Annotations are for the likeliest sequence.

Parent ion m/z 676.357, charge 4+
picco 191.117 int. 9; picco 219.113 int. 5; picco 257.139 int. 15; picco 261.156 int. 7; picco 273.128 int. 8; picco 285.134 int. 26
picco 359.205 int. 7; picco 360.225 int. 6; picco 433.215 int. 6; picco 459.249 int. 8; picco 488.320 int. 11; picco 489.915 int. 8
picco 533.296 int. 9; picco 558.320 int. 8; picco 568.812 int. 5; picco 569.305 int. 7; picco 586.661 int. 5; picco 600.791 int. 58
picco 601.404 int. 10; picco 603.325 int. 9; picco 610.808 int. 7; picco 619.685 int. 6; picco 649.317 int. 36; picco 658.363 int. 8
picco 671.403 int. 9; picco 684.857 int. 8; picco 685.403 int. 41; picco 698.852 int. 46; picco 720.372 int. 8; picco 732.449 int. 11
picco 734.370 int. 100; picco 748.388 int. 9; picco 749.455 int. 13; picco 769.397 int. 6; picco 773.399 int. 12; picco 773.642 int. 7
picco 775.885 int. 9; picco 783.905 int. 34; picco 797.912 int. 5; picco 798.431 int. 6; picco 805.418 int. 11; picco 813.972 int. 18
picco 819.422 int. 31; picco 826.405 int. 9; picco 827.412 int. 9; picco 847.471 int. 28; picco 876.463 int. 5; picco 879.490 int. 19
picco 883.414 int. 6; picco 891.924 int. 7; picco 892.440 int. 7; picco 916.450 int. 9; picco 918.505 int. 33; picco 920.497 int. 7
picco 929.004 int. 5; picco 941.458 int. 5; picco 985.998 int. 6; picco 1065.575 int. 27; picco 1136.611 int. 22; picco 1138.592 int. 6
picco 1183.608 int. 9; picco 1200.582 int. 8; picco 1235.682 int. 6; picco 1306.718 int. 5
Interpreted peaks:
- 261.156: y2
- 360.225: y3
- 488.320: y4
- 601.404: y5
- 732.449: y6
- 847.471: y7
- 918.505: y8
- 1065.575: y9
- 533.296: y9^2
- 1136.611: y10
- 568.812: y10^2
- 1235.682: y11
- 1306.718: y12
- 285.134: b2
- 1200.582: b11
- 600.791: b11^2
- 649.317: b12^2
- 433.215: b12^3
- 698.852: b13^2
- 734.370: b14^2
- 489.915: b14^3
- 783.905: b15^2
- 819.422: b16^2
- 985.998: b19^2
- 257.139: a2
- 191.117: AF-CO internal
- 219.113: AF internal
Top candidate: HFSLAATRSNDPVAVAFADMLKVNK
Conf.: 0.99
Also possible: -
Mods: none; Theoretical neutral mass: 2701.4010 Da; Intensity explained: 63%; Cleavages seen: 14 of 24; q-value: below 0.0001; From protein: Tropomodulin-3 (Tmod3, Q9JHJ0); Protein positions: 231-255; Organism: Mus musculus

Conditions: The sample comes from Mus musculus. Sample details: strain: NRAS-mutated mouse melanoma cells; material: cultured melanoma cells; medium: HAM F-12 with 10% fetal bovine serum; extract: anti-ARAF immunoprecipitation, on-bead tryptic digest. Protease for the digest: trypsin. Fragmentation was carried out by HCD, with Q Exactive HF-X as the instrument.